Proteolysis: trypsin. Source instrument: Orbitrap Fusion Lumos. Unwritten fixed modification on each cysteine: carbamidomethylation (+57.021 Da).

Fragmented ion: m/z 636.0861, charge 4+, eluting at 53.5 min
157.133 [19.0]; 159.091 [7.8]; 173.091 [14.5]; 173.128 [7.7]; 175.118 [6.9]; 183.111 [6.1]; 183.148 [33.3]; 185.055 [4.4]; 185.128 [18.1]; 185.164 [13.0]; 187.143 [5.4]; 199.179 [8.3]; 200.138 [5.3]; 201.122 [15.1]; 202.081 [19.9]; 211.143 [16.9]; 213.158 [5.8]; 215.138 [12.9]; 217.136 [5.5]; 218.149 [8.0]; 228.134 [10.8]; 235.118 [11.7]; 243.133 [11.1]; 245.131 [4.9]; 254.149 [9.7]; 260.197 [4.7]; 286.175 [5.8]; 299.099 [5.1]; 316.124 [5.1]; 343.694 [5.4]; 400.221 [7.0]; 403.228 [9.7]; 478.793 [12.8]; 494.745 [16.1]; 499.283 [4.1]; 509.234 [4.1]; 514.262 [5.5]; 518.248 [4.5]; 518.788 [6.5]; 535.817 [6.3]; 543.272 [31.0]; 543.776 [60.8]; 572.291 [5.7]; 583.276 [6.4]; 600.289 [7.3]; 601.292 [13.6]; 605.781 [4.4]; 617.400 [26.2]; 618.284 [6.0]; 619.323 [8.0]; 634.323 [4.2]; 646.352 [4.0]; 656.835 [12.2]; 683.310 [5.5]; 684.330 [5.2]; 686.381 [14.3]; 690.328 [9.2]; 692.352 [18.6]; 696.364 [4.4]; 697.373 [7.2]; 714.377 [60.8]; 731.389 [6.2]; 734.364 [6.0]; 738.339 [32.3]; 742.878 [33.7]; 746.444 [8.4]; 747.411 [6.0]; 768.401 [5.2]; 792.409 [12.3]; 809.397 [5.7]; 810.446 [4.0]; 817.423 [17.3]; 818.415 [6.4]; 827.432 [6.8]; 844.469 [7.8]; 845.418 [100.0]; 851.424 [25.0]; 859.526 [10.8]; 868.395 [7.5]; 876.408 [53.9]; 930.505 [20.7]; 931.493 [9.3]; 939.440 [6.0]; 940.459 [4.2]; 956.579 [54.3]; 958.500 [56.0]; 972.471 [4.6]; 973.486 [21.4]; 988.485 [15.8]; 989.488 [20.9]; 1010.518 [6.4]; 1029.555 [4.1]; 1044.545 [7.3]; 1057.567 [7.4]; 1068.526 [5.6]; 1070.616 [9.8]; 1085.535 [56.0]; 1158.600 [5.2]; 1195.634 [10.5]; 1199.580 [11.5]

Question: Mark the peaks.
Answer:
ion	m/z
internal-AL-CO	157.133
internal-TA	173.091
internal-AL	185.128
internal-LV-CO	185.164
y2-H2O	200.138
y2-NH3	201.122
internal-LV	213.158
internal-LM-CO	217.136
y2	218.149
internal-LN	228.134
internal-PH	235.118
internal-LM	245.131
internal-TAL	286.175
internal-TALN	400.221
y4	403.228
y9²⁺	494.745
b4	514.262
y10²⁺	543.272
b5-H2O	583.276
y11²⁺	600.289
b5	601.292
y12²⁺	656.835
internal-PHIGYD	683.310
a6	686.381
y13²⁺	692.352
b6-H2O	696.364
b6	714.377
y14-NH3²⁺	734.364
y7	738.339
y14²⁺	742.878
y15²⁺	792.409
a7	817.423
b7	845.418
y8	851.424
a8	930.505
b8	958.500
y9	988.485
b9	1057.567
y10	1085.535
y11	1199.580

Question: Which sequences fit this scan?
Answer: LRDESLMLVTALNPHIGYDNAAK
Reliability: 0.99